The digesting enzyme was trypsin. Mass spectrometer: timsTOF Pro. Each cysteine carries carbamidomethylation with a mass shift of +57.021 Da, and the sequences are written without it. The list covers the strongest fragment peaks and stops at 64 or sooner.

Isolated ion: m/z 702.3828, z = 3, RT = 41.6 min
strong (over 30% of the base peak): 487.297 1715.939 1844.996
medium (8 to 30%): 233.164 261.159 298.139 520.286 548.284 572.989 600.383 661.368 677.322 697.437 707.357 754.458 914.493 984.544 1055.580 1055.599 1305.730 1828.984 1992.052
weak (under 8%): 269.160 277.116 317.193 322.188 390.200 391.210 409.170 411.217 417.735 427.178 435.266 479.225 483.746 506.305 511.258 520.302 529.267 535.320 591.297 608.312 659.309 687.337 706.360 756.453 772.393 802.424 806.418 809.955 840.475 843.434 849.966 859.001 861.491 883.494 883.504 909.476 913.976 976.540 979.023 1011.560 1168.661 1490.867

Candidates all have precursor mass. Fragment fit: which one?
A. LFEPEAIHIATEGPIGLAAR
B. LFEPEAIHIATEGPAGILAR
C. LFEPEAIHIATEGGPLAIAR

A, sequence LFEPEAIHIATEGPIGLAAR. Count the b and y ions that match: 17 for A, 15 for B and 14 for C.

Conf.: very high
Annotated peaks: {"233.164": "a2", "261.159": "b2", "277.116": "int(FE)", "298.139": "int(PEA)", "317.193": "y3", "322.188": "int(AIH)", "390.200": "b3", "487.297": "y5", "548.284": "int(PEAIH)", "600.383": "y6", "661.368": "int(PEAIHI)", "687.337": "b6", "697.437": "y7", "754.458": "y8", "809.955": "y16++", "849.966": "y17-NH3++", "883.504": "y9", "913.976": "y18-H2O++", "914.493": "y18-NH3++", "984.544": "y10", "1055.580": "y11", "1168.661": "y12", "1305.730": "y13", "1715.939": "y17", "1844.996": "y18", "1992.052": "y19"}